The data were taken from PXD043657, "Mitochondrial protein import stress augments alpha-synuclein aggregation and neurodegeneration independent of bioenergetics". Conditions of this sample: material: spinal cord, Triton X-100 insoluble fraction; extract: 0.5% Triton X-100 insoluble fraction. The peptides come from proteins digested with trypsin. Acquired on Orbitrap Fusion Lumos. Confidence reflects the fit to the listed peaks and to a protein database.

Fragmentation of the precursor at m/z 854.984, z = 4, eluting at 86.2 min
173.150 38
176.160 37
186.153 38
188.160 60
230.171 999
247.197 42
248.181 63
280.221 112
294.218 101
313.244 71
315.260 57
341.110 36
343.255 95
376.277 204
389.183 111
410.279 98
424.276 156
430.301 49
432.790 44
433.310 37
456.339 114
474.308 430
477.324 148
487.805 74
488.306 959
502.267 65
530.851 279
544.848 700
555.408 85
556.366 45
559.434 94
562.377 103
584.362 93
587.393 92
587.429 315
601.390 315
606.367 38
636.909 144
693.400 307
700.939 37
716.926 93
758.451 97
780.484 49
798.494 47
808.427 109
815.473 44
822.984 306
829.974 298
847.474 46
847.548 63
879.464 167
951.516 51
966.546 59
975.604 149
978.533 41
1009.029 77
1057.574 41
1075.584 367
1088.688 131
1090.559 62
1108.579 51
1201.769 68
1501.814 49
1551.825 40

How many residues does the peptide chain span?
Residue count: 22.

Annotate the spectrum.
376.277 = y1 +K[TMT6plex], 477.324 = y2 +T, 606.367 = y3 +E, 693.400 = y4 +S, 808.427 = y5 +D, 879.464 = y6 +A, 978.533 = y7 +V, 1075.584 = y8 +P, 716.926 = y9(2+) +K[TMT6plex], 829.974 = y11(2+) +PE, 951.516 = y13(2+) +NE, 1009.029 = y14(2+) +D, 1108.579 = y16(2+) +AQ, 587.429 = b1 +[TMT6plex]-K[TMT6plex], 294.218 = b1(2+), 847.548 = b3 +PY, 424.276 = b3(2+), 975.604 = b4 +Q, 488.306 = b4(2+), 1088.688 = b5 +L, 544.848 = b5(2+), 1201.769 = b6 +I, 601.390 = b6(2+), 636.909 = b7(2+) +A, 700.939 = b8(2+) +Q, 758.451 = b9(2+) +D, 815.473 = b10(2+) +N, 1057.574 = y8-H2O, 559.434 = a1, 389.183 = internal PYQ, 502.267 = internal PYQL, 584.362 = internal PEK[TMT6plex], 780.484 = internal PEK[TMT6plex]PV, 230.171 = whole tag

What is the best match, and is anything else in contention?
[TMT6plex]-K[TMT6plex]PYQLIAQDNEPEK[TMT6plex]PVADSETK[TMT6plex]
Posterior probability: 99%

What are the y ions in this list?
y1, y2, y3, y4, y5, y6, y7, y8, y9, y11, y13, y14 and y16.

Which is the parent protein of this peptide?
Excitatory amino acid transporter 1 (Slc1a3, P56564), residues 521 to 542.

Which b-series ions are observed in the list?
b1, b3, b4, b5, b6, b7, b8, b9 and b10.